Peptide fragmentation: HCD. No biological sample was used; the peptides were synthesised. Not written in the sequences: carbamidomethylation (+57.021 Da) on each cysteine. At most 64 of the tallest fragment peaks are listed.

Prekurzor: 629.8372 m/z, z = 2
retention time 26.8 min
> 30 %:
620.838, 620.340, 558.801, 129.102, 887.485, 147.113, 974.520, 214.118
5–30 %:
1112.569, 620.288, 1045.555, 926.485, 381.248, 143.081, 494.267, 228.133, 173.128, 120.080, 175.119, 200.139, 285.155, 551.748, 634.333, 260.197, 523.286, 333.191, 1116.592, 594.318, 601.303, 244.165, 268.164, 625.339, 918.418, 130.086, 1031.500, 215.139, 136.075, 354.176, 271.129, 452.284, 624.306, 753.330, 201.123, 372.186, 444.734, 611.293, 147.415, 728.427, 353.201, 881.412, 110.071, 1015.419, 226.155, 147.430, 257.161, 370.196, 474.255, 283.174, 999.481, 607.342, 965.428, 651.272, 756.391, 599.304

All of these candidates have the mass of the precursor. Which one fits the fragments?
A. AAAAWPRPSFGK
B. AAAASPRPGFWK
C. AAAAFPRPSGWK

It is B, AAAASPRPGFWK. b and y ions that find a matching peak: 11 for A, 17 for B and 13 for C.

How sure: 99%
Peak annotations: 120.080 immonium F, 129.102 y1-18, 130.086 y1-17, 143.081 b2, 147.113 y1, 214.118 b3, 257.161 a4, 285.155 b4, 333.191 y2, 354.176 b5-18, 372.186 b5, 523.286 y9(2+), 558.801 y10(2+), 594.318 y11(2+), 625.339 b7, 634.333 y5, 887.485 y7, 926.485 b10, 974.520 y8, 1045.555 y9, 1112.569 b11, 1116.592 y10